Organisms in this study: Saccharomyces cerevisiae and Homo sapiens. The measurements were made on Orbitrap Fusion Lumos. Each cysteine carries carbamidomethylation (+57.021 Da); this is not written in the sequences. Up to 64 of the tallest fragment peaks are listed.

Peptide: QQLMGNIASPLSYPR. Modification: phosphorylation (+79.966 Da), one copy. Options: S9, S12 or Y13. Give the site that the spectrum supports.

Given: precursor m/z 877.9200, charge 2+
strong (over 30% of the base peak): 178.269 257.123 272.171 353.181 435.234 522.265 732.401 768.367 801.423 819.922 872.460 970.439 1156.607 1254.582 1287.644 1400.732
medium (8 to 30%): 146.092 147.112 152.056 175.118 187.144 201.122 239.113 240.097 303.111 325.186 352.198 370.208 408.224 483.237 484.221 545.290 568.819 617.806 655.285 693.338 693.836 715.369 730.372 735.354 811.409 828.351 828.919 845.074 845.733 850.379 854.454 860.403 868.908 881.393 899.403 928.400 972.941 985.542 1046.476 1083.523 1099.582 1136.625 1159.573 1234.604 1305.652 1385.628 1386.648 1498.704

S9 carries the modification: QQLMGNIAS(ph)PLSYPR. Modification at S9 explains y4 at 522.265 and y6 at 732.401; modification at S12 does not. A modification at S9 accounts for y3 at 435.234, y4 at 522.265 and y6 at 732.401, whereas one at Y13 does not.

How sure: firm, 99%
Annotation:
  175.118 y1
  272.171 y2
  435.234 y3
  522.265 y4
  732.401 y6
  899.403 y7
  970.439 y8
  1083.523 y9
  1254.582 y11
  1385.628 y12
  1498.704 y13
  257.123 b2
  370.208 b3
  715.369 y6-NH3
  801.423 y7-H3PO4
  881.393 y7-H2O
  872.460 y8-H3PO4
  985.542 y9-H3PO4
  1099.582 y10-H3PO4
  1156.607 y11-H3PO4
  1287.644 y12-H3PO4
  1400.732 y13-H3PO4
  239.113 b2-H2O
  240.097 b2-NH3
  352.198 b3-H2O
  353.181 b3-NH3
  483.237 b4-H2O
  484.221 b4-NH3
  655.285 b6-NH3
  768.367 b7-NH3
  828.919 p-H3PO4++
  868.908 p-H2O++
  201.122 int. LS
  303.111 int. MGN
  1386.648 y12 13C